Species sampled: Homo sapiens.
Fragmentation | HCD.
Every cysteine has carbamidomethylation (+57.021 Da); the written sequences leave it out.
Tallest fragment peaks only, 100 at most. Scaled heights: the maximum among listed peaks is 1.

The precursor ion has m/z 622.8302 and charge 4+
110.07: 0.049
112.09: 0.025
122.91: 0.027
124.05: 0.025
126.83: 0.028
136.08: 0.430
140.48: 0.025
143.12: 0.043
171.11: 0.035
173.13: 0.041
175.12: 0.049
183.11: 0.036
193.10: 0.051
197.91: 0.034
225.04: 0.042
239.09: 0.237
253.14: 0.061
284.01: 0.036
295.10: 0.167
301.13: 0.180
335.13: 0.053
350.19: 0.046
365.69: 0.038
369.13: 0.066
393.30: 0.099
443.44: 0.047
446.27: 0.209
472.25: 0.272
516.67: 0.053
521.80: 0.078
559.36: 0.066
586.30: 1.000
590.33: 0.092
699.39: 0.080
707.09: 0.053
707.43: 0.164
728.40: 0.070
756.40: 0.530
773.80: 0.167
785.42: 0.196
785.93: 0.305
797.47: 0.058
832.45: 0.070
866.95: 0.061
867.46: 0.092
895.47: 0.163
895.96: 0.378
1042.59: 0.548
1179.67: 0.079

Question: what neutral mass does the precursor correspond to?
2487.292 Da [(m/z − 1.00728) × 4].

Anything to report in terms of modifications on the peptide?
No modification to report.

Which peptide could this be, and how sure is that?
RSLDNLGYNLYHPLGSELASIR
How sure: high, 99%
Alternative assignments: -

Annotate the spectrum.
* 175.12 = y1
* 446.27 = y4
* 559.36 = y5
* 832.45 = y8
* 1042.59 = y10
* 521.80 = y10++
* 590.33 = y11++
* 728.40 = y13++
* 785.42 = y14++
* 866.95 = y15++
* 895.47 = y16++
* 472.25 = b4
* 586.30 = b5
* 350.19 = b6++
* 756.40 = b7
* 143.12 = LG-CO internal
* 171.11 = LG internal
* 301.13 = YH internal
* 335.13 = GYN internal
* 110.07 = Imm-H
* 112.09 = Imm-R-NH3
* 136.08 = Imm-Y
* 785.93 = y14++ 13C

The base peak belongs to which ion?
m/z 586.30 = b5; the first 5 residues (RSLDN), charge 1+.

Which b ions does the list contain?
b4, b5, b6 and b7.

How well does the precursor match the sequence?
Referenced to the computed m/z of 622.8290, the error is +1.9 ppm.